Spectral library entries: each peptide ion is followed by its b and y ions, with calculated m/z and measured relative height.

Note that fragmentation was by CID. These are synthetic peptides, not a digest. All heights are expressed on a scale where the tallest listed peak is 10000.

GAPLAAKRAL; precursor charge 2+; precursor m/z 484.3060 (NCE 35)
- 203.139 <18> = y2
- 226.119 <219> = b3
- 279.690 <4> = y5(2+)
- 315.208 <193> = y6(2+)
- 339.203 <249> = b4
- 359.240 <457> = y3
- 371.750 <143> = y7(2+)
- 383.240 <266> = b8(2+)
- 410.240 <926> = b5
- 418.759 <731> = b9(2+)
- 420.277 <10000> = y8(2+)
- 455.795 <202> = y9(2+)
- 487.335 <68> = y4
- 558.372 <1072> = y5
- 609.372 <23> = b7
- 629.409 <1316> = y6
- 742.493 <269> = y7
- 765.473 <35> = b8
- 836.510 <605> = b9
- 839.546 <166> = y8
- 910.583 <1> = y9

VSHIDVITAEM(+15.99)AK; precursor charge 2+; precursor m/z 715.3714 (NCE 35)
- 218.150 <40> = y2
- 324.167 <2384> = b3
- 326.177 <12> = b6(2+)
- 365.185 <485> = y3
- 390.202 <18> = y7(2+)
- 433.243 <23> = b8(2+)
- 437.251 <1973> = b4
- 494.228 <1003> = y4
- 497.250 <35> = y9(2+)
- 533.282 <154> = b10(2+)
- 552.278 <1901> = b5
- 553.792 <44> = y10(2+)
- 565.265 <1549> = y5
- 606.800 <130> = b11(2+)
- 622.321 <8931> = y11(2+)
- 642.319 <58> = b12(2+)
- 651.346 <3291> = b6
- 665.837 <1902> = y12(2+)
- 666.313 <4565> = y6
- 764.430 <2805> = b7
- 779.397 <4832> = y7
- 865.478 <937> = b8
- 878.465 <2333> = y8
- 936.515 <698> = b9
- 993.492 <10000> = y9
- 1065.557 <667> = b10
- 1106.576 <4224> = y10
- 1212.593 <330> = b11
- 1243.635 <152> = y11
- 1283.630 <347> = b12

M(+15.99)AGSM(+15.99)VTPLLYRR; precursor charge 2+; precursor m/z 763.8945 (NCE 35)
- 219.080 <154> = b2
- 276.101 <605> = b3
- 331.220 <176> = y2
- 363.133 <273> = b4
- 409.256 <338> = y6(2+)
- 494.283 <314> = y3
- 509.314 <122> = y8(2+)
- 510.169 <403> = b5
- 582.832 <554> = y9(2+)
- 607.367 <893> = y4
- 609.237 <499> = b6
- 626.348 <182> = y10(2+)
- 654.858 <2340> = y11(2+)
- 676.839 <292> = b12(2+)
- 690.377 <1172> = y12(2+)
- 720.452 <10000> = y5
- 817.504 <545> = y6
- 918.552 <320> = y7
- 920.422 <337> = b9
- 1017.620 <165> = y8
- 1033.506 <397> = b10
- 1164.656 <57> = y9
- 1196.569 <173> = b11
- 1251.688 <212> = y10
- 1308.709 <20> = y11
- 1352.670 <651> = b12

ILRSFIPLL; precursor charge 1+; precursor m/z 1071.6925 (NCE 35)
- 342.239 <365> = y3
- 383.277 <906> = b3
- 455.323 <228> = y4
- 470.309 <559> = b4
- 602.391 <7> = y5
- 617.377 <1703> = b5
- 689.423 <17> = y6
- 730.461 <3274> = b6
- 827.514 <333> = b7
- 845.524 <1218> = y7
- 940.598 <2301> = b8
- 958.608 <10000> = y8

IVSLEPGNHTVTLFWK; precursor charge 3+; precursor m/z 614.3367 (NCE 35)
- 213.160 <1079> = b2
- 297.176 <9> = y4(2+)
- 300.192 <161> = b3
- 333.192 <79> = y2
- 397.234 <31> = y6(2+)
- 413.276 <53> = b4
- 447.758 <13> = y7(2+)
- 474.251 <18> = b9(2+)
- 480.261 <74> = y3
- 516.287 <109> = y8(2+)
- 542.318 <382> = b5
- 573.309 <40> = y9(2+)
- 574.309 <75> = b11(2+)
- 593.345 <92> = y4
- 624.833 <3> = b12(2+)
- 639.371 <11> = b6
- 650.346 <1569> = y11(2+)
- 681.375 <12> = b13(2+)
- 694.392 <102> = y5
- 696.393 <31> = b7
- 714.867 <1078> = y12(2+)
- 754.909 <8> = b14(2+)
- 771.409 <940> = y13(2+)
- 793.461 <89> = y6
- 814.925 <10000> = y14(2+)
- 847.949 <42> = b15(2+)
- 894.508 <65> = y7
- 947.495 <4> = b9
- 1031.567 <21> = y8
- 1048.542 <5> = b10
- 1145.610 <2> = y9
- 1202.632 <3> = y10
- 1299.684 <23> = y11

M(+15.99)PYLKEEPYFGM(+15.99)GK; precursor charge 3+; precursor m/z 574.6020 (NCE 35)
- 204.134 <84> = y2
- 204.599 <84> = y4(2+)
- 245.095 <493> = b2
- 278.133 <571> = y5(2+)
- 325.173 <24> = b5(2+)
- 351.170 <261> = y3
- 359.665 <180> = y6(2+)
- 389.694 <92> = b6(2+)
- 408.159 <10000> = b3
- 408.191 <10000> = y4
- 408.191 <10000> = y7(2+)
- 454.215 <1364> = b7(2+)
- 502.742 <1235> = b8(2+)
- 521.243 <865> = b4
- 537.234 <331> = y9(2+)
- 555.260 <6689> = y5
- 584.273 <663> = b9(2+)
- 601.282 <1143> = y10(2+)
- 649.338 <790> = b5
- 657.807 <3032> = b10(2+)
- 657.824 <3032> = y11(2+)
- 686.318 <110> = b11(2+)
- 718.323 <1680> = y6
- 739.355 <4956> = y12(2+)
- 759.836 <98> = b12(2+)
- 778.380 <393> = b6
- 787.882 <5044> = y13(2+)
- 788.347 <5044> = b13(2+)
- 815.376 <3330> = y7
- 907.423 <1981> = b7
- 944.418 <135> = y8
- 1004.476 <7> = b8
- 1073.461 <143> = y9
- 1167.539 <124> = b9
- 1201.556 <43> = y10
- 1314.608 <4> = b10
- 1314.640 <4> = y11

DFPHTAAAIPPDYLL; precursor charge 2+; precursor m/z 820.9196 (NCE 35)
- 245.186 <62> = y2
- 263.103 <39> = b2
- 360.155 <50> = b3
- 406.190 <18> = b8(2+)
- 408.249 <19> = y3
- 497.214 <46> = b4
- 511.259 <18> = b10(2+)
- 523.276 <16> = y4
- 598.262 <138> = b5
- 617.299 <119> = b12(2+)
- 620.329 <172> = y5
- 641.346 <227> = y12(2+)
- 669.299 <162> = b6
- 689.872 <1169> = y13(2+)
- 698.830 <1005> = b13(2+)
- 717.382 <10000> = y6
- 740.336 <467> = b7
- 755.372 <3560> = b14(2+)
- 763.406 <1097> = y14(2+)
- 811.373 <2864> = b8
- 830.466 <309> = y7
- 901.503 <246> = y8
- 924.457 <9707> = b9
- 972.540 <150> = y9
- 1021.510 <187> = b10
- 1043.577 <966> = y10
- 1118.563 <20> = b11
- 1144.625 <35> = y11
- 1233.590 <47> = b12
- 1281.684 <83> = y12
- 1378.737 <18> = y13
- 1396.653 <112> = b13
- 1509.737 <16> = b14

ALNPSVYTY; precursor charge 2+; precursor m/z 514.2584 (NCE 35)
- 182.081 <2163> = y1
- 185.128 <216> = b2
- 283.129 <753> = y2
- 299.171 <750> = b3
- 396.224 <89> = b4
- 446.192 <7314> = y3
- 483.256 <837> = b5
- 545.261 <878> = y4
- 582.325 <10000> = b6
- 632.293 <109> = y5
- 729.345 <1646> = y6
- 745.388 <1002> = b7
- 843.388 <388> = y7
- 846.436 <2778> = b8
- 956.472 <2> = y8

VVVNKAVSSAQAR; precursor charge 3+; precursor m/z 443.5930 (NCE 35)
- 175.119 <65> = y1
- 187.611 <8> = y3(2+)
- 199.144 <881> = b2
- 223.130 <24> = y4(2+)
- 246.156 <74> = y2
- 266.646 <103> = y5(2+)
- 298.213 <81> = b3
- 306.197 <56> = b6(2+)
- 310.162 <315> = y6(2+)
- 355.732 <264> = b7(2+)
- 359.696 <38> = y7(2+)
- 374.215 <335> = y3
- 395.214 <16> = y8(2+)
- 399.248 <144> = b8(2+)
- 412.255 <18> = b4
- 445.252 <2> = y4
- 459.262 <65> = y9(2+)
- 478.282 <112> = b10(2+)
- 516.283 <531> = y10(2+)
- 532.284 <292> = y5
- 540.350 <27> = b5
- 542.311 <70> = b11(2+)
- 565.817 <10000> = y11(2+)
- 577.830 <26> = b12(2+)
- 611.388 <230> = b6
- 615.352 <369> = y12(2+)
- 619.316 <519> = y6
- 710.456 <274> = b7
- 718.384 <41> = y7
- 789.421 <43> = y8
- 797.488 <59> = b8
- 884.520 <10> = b9
- 917.516 <2> = y9
- 955.557 <5> = b10

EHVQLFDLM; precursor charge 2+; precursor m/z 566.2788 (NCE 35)
- 263.142 <3186> = y2
- 267.109 <276> = b2
- 304.164 <39> = b5(2+)
- 366.177 <460> = b3
- 378.169 <3005> = y3
- 435.211 <1326> = b7(2+)
- 491.753 <10000> = b8(2+)
- 494.236 <2198> = b4
- 525.238 <3396> = y4
- 607.320 <4382> = b5
- 638.322 <1335> = y5
- 754.388 <6821> = b6
- 766.380 <306> = y6
- 865.449 <157> = y7
- 869.415 <5674> = b7
- 982.499 <8438> = b8

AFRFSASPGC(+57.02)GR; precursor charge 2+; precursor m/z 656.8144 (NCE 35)
- 219.113 <527> = b2
- 232.140 <543> = y2
- 375.214 <3867> = b3
- 384.195 <240> = b7(2+)
- 392.171 <310> = y3
- 396.177 <425> = y8(2+)
- 432.722 <355> = b8(2+)
- 449.193 <634> = y4
- 461.233 <203> = b9(2+)
- 522.282 <907> = b4
- 541.248 <320> = b10(2+)
- 546.245 <6274> = y5
- 547.762 <2756> = y10(2+)
- 609.314 <1057> = b5
- 621.296 <1058> = y11(2+)
- 633.277 <4771> = y6
- 680.352 <1698> = b6
- 704.314 <3101> = y7
- 767.383 <7817> = b7
- 791.346 <6758> = y8
- 864.436 <392> = b8
- 921.458 <1622> = b9
- 938.415 <10000> = y9
- 1081.488 <1001> = b10
- 1094.516 <94> = y10
- 1138.510 <1523> = b11